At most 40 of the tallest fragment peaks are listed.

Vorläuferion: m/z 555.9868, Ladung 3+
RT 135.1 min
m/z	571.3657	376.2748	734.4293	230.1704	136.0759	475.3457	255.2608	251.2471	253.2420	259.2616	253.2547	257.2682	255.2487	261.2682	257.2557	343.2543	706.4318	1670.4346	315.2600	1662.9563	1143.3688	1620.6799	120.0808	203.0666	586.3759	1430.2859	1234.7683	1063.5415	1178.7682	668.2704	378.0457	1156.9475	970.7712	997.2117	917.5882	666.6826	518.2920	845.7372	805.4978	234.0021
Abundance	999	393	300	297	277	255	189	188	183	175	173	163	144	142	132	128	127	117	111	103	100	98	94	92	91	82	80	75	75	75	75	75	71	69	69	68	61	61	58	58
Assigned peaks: 376.2748 -> y1 +K[TMT6plex]; 475.3457 -> y2 +V; 343.2543 -> b1 +[TMT6plex]-I; 571.3657 -> b3 +ID; 734.4293 -> b4 +Y; 1063.5415 -> b7 +VDD; 586.3759 -> y3-NH3; 315.2600 -> a1; 706.4318 -> a4; 136.0759 -> imm. Y; 230.1704 -> cleaved tag
Candidate peptides:
#1 [TMT6plex]-IIDYVDDQVK[TMT6plex]	very high
Backbone bonds with an ion: 6 of 9
Observed mass: 1664.939 Da
Order not shown by the fragments: I2-D3, V5-D7

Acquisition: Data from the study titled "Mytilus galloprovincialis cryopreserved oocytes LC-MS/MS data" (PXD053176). The sample is from Mytilus galloprovincialis. Conditions of this sample: material: oocytes; multiplexed conditions: seawater control, DMSO 1.5 M, ethylene glycol 1.5 M, each cryoprotectant with flash freezing or monitored slow freezing; fraction: 4. Digestion protease: trypsin. Acquired on LTQ Orbitrap Elite.